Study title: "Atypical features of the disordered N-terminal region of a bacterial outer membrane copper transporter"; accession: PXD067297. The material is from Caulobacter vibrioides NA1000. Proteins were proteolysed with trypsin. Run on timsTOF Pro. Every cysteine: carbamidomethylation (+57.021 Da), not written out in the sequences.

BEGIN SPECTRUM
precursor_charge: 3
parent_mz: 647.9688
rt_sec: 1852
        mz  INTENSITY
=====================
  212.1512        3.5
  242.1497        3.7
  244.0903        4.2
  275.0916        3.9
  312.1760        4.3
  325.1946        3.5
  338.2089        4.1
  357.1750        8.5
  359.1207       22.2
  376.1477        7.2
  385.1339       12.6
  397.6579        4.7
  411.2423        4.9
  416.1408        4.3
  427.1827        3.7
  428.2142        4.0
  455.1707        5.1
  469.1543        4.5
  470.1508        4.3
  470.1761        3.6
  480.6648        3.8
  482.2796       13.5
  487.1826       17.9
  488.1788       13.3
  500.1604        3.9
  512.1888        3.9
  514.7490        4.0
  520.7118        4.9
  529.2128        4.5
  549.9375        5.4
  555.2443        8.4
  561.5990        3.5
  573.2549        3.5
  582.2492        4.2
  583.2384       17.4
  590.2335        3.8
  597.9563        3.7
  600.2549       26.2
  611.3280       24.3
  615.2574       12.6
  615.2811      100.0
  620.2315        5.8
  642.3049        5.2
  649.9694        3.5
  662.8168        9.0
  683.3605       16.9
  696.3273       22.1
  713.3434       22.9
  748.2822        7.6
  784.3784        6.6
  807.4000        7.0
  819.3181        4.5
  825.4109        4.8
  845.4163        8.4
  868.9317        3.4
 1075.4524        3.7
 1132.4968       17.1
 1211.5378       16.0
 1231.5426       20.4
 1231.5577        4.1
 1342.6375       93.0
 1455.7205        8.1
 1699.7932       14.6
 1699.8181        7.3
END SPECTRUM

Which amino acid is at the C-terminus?
Arginine, i.e. R.

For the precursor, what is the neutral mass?
1940.885 Da, which is the difference m/z − 1.00728 multiplied by 3.

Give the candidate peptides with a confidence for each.
AGDDQILPGDDYAEAVHR [99%]

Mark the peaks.
312.1760,y2
411.2423,y3
482.2796,y4
611.3280,y5
845.4163,y7
1132.4968,y10
615.2811,y11^2+
1342.6375,y12
1455.7205,y13
244.0903,b3
359.1207,b4
487.1826,b5
600.2549,b6
713.3434,b7
1211.5378,y11-H2O
662.8168,y12-H2O^2+
470.1508,b5-NH3
582.2492,b6-H2O
583.2384,b6-NH3
696.3273,b7-NH3
642.3049,parent-NH3^3+
242.1497,internal QI
357.1750,internal DQI
385.1339,internal PGDD
416.1408,internal GDDQ

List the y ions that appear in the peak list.
y2, y3, y4, y5, y7, y10, y11, y12 and y13.

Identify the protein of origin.
Alpha/beta hydrolase family protein (CCNA_03134, A0A0H3CAU8), residues 246 to 263.

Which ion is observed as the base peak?
Peak at m/z 615.2811, assigned y11^2+: the last 11 residues (PGDDYAEAVHR), charge 2+.

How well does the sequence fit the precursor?
Taking 647.9694 as the calculated m/z, the error equals -1.0 ppm.